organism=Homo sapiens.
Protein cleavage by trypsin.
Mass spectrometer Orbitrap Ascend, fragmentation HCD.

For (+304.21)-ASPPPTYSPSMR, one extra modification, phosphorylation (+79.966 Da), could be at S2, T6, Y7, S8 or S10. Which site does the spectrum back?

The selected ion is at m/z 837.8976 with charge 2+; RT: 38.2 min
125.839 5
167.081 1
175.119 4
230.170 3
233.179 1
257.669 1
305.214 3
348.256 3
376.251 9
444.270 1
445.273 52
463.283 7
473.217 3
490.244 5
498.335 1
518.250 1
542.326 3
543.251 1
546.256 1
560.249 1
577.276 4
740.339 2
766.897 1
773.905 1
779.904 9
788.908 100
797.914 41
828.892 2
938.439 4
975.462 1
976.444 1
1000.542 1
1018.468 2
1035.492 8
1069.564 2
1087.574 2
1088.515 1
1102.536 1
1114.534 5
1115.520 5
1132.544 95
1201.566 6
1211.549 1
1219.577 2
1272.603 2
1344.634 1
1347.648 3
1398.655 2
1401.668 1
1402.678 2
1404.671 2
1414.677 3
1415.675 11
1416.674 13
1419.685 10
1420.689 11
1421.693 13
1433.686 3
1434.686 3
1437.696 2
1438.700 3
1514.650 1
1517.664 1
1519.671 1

It sits on S2: (+304.21)-AS(+79.97)PPPTYSPSMR. A modification at S2 accounts for y8 at 938.439, y9 at 1035.492 and y10 at 1132.544, whereas one at T6 does not. The evidence from y8 at 938.439, y9 at 1035.492 and y10 at 1132.544 fits S2 and not Y7. There is a fit between y8 at 938.439, y9 at 1035.492 and y10 at 1132.544 and S2, and none between y8 at 938.439, y9 at 1035.492 and y10 at 1132.544 and S8.

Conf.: high
Ion assignments:
175.119 → y1
305.214 → whole tag
348.256 → a1
376.251 → b1
445.273 → b2-H3PO4
473.217 → y4-NH3
490.244 → y4
518.250 → y9 2+
542.326 → b3-H3PO4
543.251 → b2
546.256 → internal PPTYS
560.249 → y5-NH3
577.276 → y5
740.339 → y6
788.908 → p-H3PO4 2+
828.892 → p-H2O 2+
938.439 → y8
1000.542 → b7-H3PO4
1018.468 → y9-NH3
1035.492 → y9
1087.574 → b8-H3PO4
1114.534 → y10-H2O
1115.520 → y10-NH3
1132.544 → y10
1201.566 → y11-H3PO4